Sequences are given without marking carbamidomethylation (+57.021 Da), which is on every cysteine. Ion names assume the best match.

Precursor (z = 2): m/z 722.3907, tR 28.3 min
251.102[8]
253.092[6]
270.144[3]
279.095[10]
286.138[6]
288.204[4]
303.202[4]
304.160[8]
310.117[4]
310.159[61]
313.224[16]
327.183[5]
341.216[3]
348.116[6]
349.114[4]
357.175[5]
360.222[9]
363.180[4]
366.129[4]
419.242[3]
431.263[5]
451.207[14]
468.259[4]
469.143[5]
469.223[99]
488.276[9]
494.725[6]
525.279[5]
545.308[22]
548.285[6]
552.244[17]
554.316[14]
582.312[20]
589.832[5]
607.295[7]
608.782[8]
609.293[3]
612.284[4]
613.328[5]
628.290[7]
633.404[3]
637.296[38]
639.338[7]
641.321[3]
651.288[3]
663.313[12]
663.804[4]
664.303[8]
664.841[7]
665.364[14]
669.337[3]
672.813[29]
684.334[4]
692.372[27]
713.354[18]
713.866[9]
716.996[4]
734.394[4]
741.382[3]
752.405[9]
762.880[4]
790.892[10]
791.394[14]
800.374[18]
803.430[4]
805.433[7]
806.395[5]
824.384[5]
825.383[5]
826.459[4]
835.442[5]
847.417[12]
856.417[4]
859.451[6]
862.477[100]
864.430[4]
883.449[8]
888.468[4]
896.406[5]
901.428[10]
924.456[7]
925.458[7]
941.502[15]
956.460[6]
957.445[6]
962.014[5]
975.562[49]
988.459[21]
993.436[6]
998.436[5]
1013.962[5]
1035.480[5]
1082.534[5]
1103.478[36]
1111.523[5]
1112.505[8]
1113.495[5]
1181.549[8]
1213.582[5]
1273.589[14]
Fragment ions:
- 303.202: y3 +VGK
- 360.222: y4 +G
- 431.263: y5 +A
- 488.276: y6 +G
- 545.308: y7 +G
- 692.372: y8 +F
- 862.477: y10 +GL
- 975.562: y11 +I
- 665.364: y12 2+ +K[+226.0776]
- 469.223: b3 +GGK[+226.0776]
- 582.312: b4 +I
- 639.338: b5 +G
- 752.405: b6 +L
- 451.207: b3-H2O
- 734.394: b6-H2O
- 554.316: a4
- 713.866: p-NH3 2+
Sequences that fit:
* GGK[+226.0776]IGLFGGAGVGK (fairly confident)
Mods: biotinylation on K3; Share of listed intensity explained: 38%; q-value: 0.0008; Source protein: ATP synthase subunit beta (atpD, Q1CX36); Precursor neutral mass: 1442.767 Da; Residues the ladder does not order: V12-K14

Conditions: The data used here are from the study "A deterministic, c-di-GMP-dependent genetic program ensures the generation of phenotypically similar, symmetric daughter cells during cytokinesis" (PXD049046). The sample under study is from Myxococcus xanthus. Sample conditions: material: cells; treatment: biotin 100 µM and cephalexin 35 µg/ml; time: 4 h; medium: 1% CTT liquid medium; extract: streptavidin enrichment of biotinylated proteins, on-bead tryptic digest. Protease used: trypsin. These are HCD spectra acquired on Orbitrap Exploris 480.